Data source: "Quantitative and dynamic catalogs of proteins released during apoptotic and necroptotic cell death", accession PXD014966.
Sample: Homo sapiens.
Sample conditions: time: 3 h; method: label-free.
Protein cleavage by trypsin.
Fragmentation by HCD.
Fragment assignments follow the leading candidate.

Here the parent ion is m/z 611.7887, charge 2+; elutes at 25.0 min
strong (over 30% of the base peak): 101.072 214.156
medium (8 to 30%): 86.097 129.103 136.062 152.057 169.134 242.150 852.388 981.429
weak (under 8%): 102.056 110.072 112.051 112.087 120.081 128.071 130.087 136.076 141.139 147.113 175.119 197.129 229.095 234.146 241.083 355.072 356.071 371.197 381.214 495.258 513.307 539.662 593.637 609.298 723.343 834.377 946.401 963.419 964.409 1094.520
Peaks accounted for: 86.097 = immonium L/I, 101.072 = a1, 102.056 = immonium E, 120.081 = immonium F, 129.103 = y1-H2O, 130.087 = y1-NH3, 147.113 = y1, 214.156 = a2, 229.095 = int(NN), 234.146 = y2, 242.150 = b2, 371.197 = b3, 381.214 = y3, 495.258 = y4, 609.298 = y5, 723.343 = y6, 834.377 = y7-H2O, 852.388 = y7, 963.419 = y8-H2O, 964.409 = y8-NH3, 981.429 = y8, 1094.520 = y9
Best match: [Carbamidomethyl]-AIEENNNFSK [70%] / [Carbamidomethyl]-ALEENNNFSK [10%] / something unlisted [20%]
These differ only by I and L, which have the same mass.
Measured neutral mass: 1221.563 Da